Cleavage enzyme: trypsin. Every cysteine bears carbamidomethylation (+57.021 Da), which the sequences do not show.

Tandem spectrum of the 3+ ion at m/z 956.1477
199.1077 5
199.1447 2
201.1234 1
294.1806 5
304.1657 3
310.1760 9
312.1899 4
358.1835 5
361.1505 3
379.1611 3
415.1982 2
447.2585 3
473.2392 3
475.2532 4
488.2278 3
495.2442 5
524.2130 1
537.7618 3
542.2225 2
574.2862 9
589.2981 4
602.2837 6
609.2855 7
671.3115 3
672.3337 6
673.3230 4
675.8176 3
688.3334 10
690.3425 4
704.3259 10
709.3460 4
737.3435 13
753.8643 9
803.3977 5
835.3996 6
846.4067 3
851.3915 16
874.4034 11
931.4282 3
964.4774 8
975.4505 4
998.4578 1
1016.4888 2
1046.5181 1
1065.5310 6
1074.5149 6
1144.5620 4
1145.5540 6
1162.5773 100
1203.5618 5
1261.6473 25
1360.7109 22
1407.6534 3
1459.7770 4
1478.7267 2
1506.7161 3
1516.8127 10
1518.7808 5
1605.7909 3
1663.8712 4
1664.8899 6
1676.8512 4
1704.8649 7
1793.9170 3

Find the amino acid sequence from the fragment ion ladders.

For the precursor at m/z 956.1477 in charge state 3+, the neutral mass is 2865.421 Da.

Start at 19.018 (water plus a proton) and follow the y series from the C-terminus:
y2 310.1760: +291.1582 = maybe K + Y; order not shown
y3 473.2392: +163.0632 = Y
y4 574.2862: +101.0470 = T
y5 688.3334: +114.0472 = N
y6 851.3915: +163.0581 = Y
y7 964.4774: +113.0859 = L/I
y8 1065.5310: +101.0536 = T
y9 1162.5773: +97.0463 = P
y10 1261.6473: +99.0700 = V
y11 1360.7109: +99.0636 = V
y12 1459.7770: +99.0661 = V
y13 1516.8127: +57.0357 = G
y14 1663.8712: +147.0585 = F
MH+ exceeds the last y ion by 1202.56, corresponding to residues not identified by this step

b ladder, starting at 1.007 for a proton, read from the N-terminus:
b ion 358.1835: +357.1762 = residues not identified by this step
b ion 495.2442: +137.0607 = H
b ion 609.2855: +114.0413 = N
b ion 737.3435: +128.0580 = Q
b ion 874.4034: +137.0599 = H
b ion 975.4505: +101.0471 = T
b ion 1074.5149: +99.0644 = V
b ion 1203.5618: +129.0469 = E
b ion 1407.6534: +204.0916 = maybe F + G; order not shown
b ion 1506.7161: +99.0627 = V
b ion 1605.7909: +99.0748 = V
b ion 1704.8649: +99.0740 = V

The steps fix [357.1762 Da]HNQHTVEFGVVVPTLYNTY[291.1582 Da], where a mass stands for residues that they leave open. Leu and Ile weigh the same, so both are written L.

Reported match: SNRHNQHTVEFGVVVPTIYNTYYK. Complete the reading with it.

357.1762 = SNR (calculated 357.176)
291.1582 = YK (calculated 291.158)
The whole peptide comes to 2865.420 Da, against 2865.421 measured.

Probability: 99%
Explained peaks: internal-PT 199.1077, internal-VV 199.1447, internal-TV 201.1234, internal-PTI-H2O 294.1806, internal-FGV 304.1657, y2 310.1760, internal-PTI 312.1899, b3 358.1835, internal-YNT-H2O 361.1505, internal-YNT 379.1611, y3 473.2392, internal-PTIY 475.2532, b8 2+ 488.2278, b4 495.2442, b9 2+ 537.7618, internal-YNTY 542.2225, y4 574.2862, internal-PTIYN 589.2981, b10 2+ 602.2837, b5 609.2855, b11 2+ 675.8176, y5 688.3334, internal-PTIYNT 690.3425, b12 2+ 704.3259, a6 709.3460, b6 737.3435, b13 2+ 753.8643, b14 2+ 803.3977, a7 846.4067, y6 851.3915, b7 874.4034, y7 964.4774, b8 975.4505, a9 1046.5181, y8 1065.5310, b9 1074.5149, y9-H2O 1144.5620, y9-NH3 1145.5540, y9 1162.5773, b10 1203.5618, y10 1261.6473, y11 1360.7109, b12 1407.6534, y12 1459.7770, a13 1478.7267, b13 1506.7161, y13 1516.8127, b14 1605.7909, y14 1663.8712, a15 1676.8512, b15 1704.8649